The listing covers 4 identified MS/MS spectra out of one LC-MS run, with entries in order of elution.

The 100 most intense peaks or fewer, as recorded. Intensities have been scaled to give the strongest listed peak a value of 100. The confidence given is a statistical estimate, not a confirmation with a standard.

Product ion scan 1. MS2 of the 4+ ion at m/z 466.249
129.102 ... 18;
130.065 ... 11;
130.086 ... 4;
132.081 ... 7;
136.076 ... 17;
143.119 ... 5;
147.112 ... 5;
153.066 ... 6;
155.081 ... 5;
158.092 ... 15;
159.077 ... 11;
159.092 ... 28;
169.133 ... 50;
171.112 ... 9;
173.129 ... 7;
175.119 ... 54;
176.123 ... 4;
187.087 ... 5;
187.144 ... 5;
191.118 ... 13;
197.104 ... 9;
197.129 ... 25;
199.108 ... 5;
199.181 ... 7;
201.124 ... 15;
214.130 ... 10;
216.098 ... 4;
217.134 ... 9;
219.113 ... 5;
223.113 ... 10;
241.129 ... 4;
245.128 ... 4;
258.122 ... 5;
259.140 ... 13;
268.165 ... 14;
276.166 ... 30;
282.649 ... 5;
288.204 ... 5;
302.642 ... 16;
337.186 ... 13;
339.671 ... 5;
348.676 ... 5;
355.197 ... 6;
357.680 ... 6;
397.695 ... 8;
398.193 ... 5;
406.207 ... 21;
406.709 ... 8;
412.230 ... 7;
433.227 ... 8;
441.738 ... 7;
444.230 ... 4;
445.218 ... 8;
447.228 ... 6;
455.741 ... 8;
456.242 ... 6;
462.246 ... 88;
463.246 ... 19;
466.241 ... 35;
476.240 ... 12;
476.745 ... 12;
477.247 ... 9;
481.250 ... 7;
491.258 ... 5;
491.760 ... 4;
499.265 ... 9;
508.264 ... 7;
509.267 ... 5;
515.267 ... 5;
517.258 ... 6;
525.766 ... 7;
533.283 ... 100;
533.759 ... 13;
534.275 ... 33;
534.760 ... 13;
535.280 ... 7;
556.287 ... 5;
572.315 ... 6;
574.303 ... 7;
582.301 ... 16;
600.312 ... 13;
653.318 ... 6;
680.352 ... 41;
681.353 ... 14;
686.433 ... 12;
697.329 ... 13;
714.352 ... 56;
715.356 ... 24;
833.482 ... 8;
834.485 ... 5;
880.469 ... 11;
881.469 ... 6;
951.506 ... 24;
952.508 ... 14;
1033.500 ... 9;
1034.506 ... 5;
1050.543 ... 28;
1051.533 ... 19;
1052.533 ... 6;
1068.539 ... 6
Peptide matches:
* GRPTSTNPVASIFAWTR as its M+1 isotope, 99%
Fragment matches: 533.283 -> y4, 462.246 -> y3, 714.352 -> b7, 175.119 -> y1, 169.133 -> int. PV-CO, 680.352 -> y5, 276.166 -> y2, 159.092 -> immonium W, 197.129 -> int. PV, 951.506 -> y8, 715.356 -> b7 iso1, 406.207 -> b8^2, 463.246 -> y3 iso1, 582.301 -> b6-H2O, 201.124 -> int. SI, 158.092 -> y1-NH3, 681.353 -> y5 iso1, 268.165 -> int. PVA, 952.508 -> y8 iso1, 259.140 -> y2-NH3, 697.329 -> b7-NH3, 191.118 -> int. FA-CO, 600.312 -> b6, 159.077 -> int. AS, 880.469 -> y7, 223.113 -> y3-NH3^2, 214.130 -> b2, 499.265 -> b5, 171.112 -> int. VA, 197.104 -> b2-NH3, 445.218 -> y3-NH3, 397.695 -> b8-NH3^2, 406.709 -> b8^2 iso1, 455.741 -> b9^2, 173.129 -> int. SI-CO, 412.230 -> b4, 525.766 -> b11-H2O^2, 481.250 -> b5-H2O, 447.228 -> b9-NH3^2, 572.315 -> a6, 1068.539 -> b11, 357.680 -> b7^2, 456.242 -> b9^2 iso1, 881.469 -> y7 iso1, 355.197 -> int. PVAS, 219.113 -> int. FA, 199.108 -> int. PT, 258.122 -> int. AW, 348.676 -> b7-H2O^2, 491.258 -> b10^2, 398.193 -> b8-NH3^2 iso1, 143.119 -> int. VA-CO, 241.129 -> b5-H2O^2, 176.123 -> y1 iso1, 216.098 -> int. TN, 491.760 -> b10^2 iso1

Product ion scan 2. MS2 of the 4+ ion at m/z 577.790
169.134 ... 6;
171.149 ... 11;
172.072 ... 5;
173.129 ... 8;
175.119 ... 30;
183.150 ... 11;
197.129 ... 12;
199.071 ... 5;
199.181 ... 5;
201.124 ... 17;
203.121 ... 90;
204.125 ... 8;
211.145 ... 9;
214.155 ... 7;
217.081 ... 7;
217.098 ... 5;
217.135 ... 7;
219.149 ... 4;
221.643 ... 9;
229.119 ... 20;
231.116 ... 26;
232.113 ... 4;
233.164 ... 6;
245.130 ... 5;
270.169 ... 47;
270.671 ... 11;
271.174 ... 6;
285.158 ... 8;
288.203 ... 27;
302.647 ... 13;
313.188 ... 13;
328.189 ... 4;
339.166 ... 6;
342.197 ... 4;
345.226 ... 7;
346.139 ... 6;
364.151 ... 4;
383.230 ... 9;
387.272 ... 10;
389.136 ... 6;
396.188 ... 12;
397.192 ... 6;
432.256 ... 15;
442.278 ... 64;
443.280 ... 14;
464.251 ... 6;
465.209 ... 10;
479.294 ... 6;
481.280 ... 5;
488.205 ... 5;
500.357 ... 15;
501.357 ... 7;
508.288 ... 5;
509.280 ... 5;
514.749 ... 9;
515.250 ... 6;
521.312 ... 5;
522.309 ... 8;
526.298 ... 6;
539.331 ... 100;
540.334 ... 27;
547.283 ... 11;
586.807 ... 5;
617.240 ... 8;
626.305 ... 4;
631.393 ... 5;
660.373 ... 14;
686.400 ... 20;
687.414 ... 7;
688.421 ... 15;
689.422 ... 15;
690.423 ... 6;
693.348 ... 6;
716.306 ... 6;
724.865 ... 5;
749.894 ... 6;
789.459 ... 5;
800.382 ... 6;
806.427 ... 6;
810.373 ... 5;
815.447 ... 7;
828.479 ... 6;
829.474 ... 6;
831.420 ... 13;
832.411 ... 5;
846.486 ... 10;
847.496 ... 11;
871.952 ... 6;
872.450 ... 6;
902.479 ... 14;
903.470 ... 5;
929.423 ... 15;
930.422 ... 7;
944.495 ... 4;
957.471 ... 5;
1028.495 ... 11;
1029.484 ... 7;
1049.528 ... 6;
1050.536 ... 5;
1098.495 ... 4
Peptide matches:
* MVPSKPMC[Carbamidomethyl]VEVFSEFPPLGR as its M+1 isotope, 90%
Fragment matches: 539.331 -> y5, 203.121 -> a2, 442.278 -> y4, 270.169 -> y5^2, 175.119 -> y1, 540.334 -> y5 iso1, 231.116 -> b2, 229.119 -> int. VE, 686.400 -> y6, 201.124 -> int. VE-CO, 902.479 -> y8, 443.280 -> y4 iso1, 313.188 -> int. PSK, 197.129 -> int. VP, 183.150 -> int. PL-CO, 270.671 -> y5^2 iso1, 221.643 -> y4^2, 211.145 -> int. PL, 617.240 -> int. PMC[Carbamidomethyl]VE, 204.125 -> a2 iso1, 522.309 -> y5-NH3, 217.135 -> int. FP-CO, 815.447 -> y7, 345.226 -> y3, 217.081 -> int. SE, 271.174 -> y5^2 iso2, 169.134 -> int. VP-CO, 346.139 -> int. FSE-H2O, 199.071 -> int. SE-H2O, 245.130 -> int. FP, 328.189 -> int. VEV, 364.151 -> int. FSE

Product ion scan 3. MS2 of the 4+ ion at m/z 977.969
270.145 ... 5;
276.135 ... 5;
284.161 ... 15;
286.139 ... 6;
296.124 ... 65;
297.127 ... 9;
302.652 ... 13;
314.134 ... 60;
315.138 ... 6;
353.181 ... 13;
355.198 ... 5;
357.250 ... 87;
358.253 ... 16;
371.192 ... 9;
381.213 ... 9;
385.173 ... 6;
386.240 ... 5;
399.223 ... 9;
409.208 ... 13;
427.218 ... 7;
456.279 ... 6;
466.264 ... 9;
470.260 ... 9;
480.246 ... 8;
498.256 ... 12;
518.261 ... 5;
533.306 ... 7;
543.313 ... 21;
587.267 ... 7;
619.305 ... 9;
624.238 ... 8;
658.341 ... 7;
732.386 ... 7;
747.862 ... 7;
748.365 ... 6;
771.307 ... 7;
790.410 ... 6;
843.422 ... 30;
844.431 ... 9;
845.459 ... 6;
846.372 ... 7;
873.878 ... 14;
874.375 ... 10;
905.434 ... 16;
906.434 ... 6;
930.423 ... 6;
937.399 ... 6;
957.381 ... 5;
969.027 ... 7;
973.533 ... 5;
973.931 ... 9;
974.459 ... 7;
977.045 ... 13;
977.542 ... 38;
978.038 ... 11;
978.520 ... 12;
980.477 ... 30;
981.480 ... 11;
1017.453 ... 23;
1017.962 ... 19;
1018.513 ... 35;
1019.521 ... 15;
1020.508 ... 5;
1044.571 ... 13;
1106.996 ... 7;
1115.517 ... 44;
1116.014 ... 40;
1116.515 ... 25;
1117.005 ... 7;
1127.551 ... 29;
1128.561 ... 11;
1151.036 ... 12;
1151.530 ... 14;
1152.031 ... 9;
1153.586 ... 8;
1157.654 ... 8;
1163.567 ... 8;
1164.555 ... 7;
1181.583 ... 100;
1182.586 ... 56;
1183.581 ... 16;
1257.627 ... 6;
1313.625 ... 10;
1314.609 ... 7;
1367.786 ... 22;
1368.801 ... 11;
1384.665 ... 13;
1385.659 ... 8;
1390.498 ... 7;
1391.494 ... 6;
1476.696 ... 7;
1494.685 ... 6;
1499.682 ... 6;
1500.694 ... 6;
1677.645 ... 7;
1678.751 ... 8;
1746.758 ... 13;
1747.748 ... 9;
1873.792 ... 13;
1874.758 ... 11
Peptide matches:
* KSGLFQEDLYPDTIAPVSSISC[Carbamidomethyl]DAWFHGQDADPIK as its M+1 isotope, 99%
Fragment matches: 1181.583 -> b10, 357.250 -> y3, 296.124 -> int. PDT-H2O, 314.134 -> int. PDT, 1182.586 -> b10 iso1, 1115.517 -> y20^2, 1116.014 -> y20^2 iso1, 1018.513 -> b9, 843.422 -> y8, 980.477 -> y9, 1127.551 -> y10, 1116.515 -> y20^2 iso2, 1017.453 -> y18^2, 543.313 -> y5, 1017.962 -> y18^2 iso1, 1183.581 -> b10 iso2, 358.253 -> y3 iso1, 905.434 -> b8, 284.161 -> int. PVS, 1019.521 -> b9 iso1, 1151.530 -> y21^2 iso1, 873.878 -> y15^2, 1384.665 -> y12, 1746.758 -> y15, 1151.036 -> y21^2, 498.256 -> int. PDTIA, 981.480 -> y9 iso1, 1128.561 -> y10 iso1, 1313.625 -> y11, 874.375 -> y15^2 iso1, 1747.748 -> y15 iso1, 973.931 -> y17^2, 844.431 -> y8 iso1, 371.192 -> int. PVSS, 297.127 -> int. PDT-H2O iso1, 1152.031 -> y21^2 iso2, 1385.659 -> y12 iso1, 1153.586 -> a10, 1163.567 -> b10-H2O, 427.218 -> int. PDTI, 1476.696 -> b13-H2O, 747.862 -> b13^2, 533.306 -> b5, 658.341 -> y6, 1106.996 -> y20-NH3^2, 1164.555 -> b10-NH3, 315.138 -> int. PDT iso1, 748.365 -> b13^2 iso1, 1499.682 -> y13, 930.423 -> y16^2, 1500.694 -> y13 iso1, 1494.685 -> b13, 790.410 -> b7, 906.434 -> b8 iso1, 386.240 -> b4, 276.135 -> int. FQ, 355.198 -> int. APVS, 518.261 -> int. LFQE

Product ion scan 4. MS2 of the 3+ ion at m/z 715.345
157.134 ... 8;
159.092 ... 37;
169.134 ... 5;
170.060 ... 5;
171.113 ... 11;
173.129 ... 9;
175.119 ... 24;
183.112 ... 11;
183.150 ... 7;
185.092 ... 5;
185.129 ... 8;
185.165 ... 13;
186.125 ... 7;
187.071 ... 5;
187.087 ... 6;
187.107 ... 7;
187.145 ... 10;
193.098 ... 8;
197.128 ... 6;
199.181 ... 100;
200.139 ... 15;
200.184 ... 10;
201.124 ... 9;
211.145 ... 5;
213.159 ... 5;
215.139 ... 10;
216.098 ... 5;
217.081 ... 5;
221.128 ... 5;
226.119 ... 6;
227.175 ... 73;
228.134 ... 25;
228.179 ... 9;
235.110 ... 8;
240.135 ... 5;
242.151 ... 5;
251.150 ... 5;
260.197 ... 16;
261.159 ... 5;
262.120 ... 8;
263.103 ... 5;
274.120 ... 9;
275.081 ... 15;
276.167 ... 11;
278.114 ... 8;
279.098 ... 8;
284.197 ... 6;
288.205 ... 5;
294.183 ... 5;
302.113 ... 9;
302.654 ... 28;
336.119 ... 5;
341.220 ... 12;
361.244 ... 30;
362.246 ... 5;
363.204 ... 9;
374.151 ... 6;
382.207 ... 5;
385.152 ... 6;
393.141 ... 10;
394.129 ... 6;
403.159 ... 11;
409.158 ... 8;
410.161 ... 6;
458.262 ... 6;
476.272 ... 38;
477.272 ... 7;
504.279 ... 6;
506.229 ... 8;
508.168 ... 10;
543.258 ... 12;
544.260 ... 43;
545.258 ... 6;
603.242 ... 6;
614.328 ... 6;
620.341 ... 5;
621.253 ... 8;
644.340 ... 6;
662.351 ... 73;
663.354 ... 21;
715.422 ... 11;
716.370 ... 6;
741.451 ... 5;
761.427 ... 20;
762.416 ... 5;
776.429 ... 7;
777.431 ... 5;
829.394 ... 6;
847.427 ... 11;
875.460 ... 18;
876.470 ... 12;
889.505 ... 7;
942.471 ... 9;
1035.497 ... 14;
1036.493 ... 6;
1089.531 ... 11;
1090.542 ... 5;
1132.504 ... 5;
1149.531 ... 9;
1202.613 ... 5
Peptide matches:
* LLLGGYDDFNC[Carbamidomethyl]NVWDTLK as its M+1 isotope, 99%
Fragment matches: 199.181 -> a2, 227.175 -> b2, 662.351 -> y5, 476.272 -> y4, 159.092 -> immonium W, 361.244 -> y3, 228.134 -> int. LGG, 663.354 -> y5 iso1, 761.427 -> y6, 875.460 -> y7, 260.197 -> y2, 275.081 -> int. NC[Carbamidomethyl], 1035.497 -> y8, 341.220 -> int. LLGG, 876.470 -> y7 iso1, 847.427 -> b8, 403.159 -> int. WDT, 171.113 -> int. LG, 200.184 -> a2 iso1, 215.139 -> int. TL, 393.141 -> int. GGYD, 187.145 -> int. TL-CO, 302.113 -> int. WD, 1149.531 -> y9, 274.120 -> int. WD-CO, 228.179 -> b2 iso1, 279.098 -> int. YD, 235.110 -> int. DF-CO, 278.114 -> int. GGY, 262.120 -> int. FN, 477.272 -> y4 iso1, 458.262 -> y4-H2O, 197.128 -> int. TL-H2O, 829.394 -> b8-H2O, 1036.493 -> y8 iso1, 644.340 -> y5-H2O, 385.152 -> int. WDT-H2O, 374.151 -> int. C[Carbamidomethyl]NV, 284.197 -> int. LLG, 217.081 -> int. DT, 263.103 -> int. DF, 336.119 -> int. GYD, 362.246 -> y3 iso1, 1132.504 -> y9-NH3

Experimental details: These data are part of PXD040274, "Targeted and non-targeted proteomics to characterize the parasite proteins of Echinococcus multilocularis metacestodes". The sample under study is from Echinococcus multilocularis. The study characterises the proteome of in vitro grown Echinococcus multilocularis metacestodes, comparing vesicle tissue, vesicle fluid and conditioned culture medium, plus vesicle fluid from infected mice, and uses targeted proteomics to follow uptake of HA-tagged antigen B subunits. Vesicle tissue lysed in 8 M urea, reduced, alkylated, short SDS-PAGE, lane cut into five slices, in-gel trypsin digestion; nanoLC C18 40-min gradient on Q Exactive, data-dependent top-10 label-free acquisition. Recorded for this sample: material: metacestode vesicle tissue; method: nanoLC C18, Q Exactive, data-dependent label-free. Enzyme: trypsin. Dissociation method: HCD.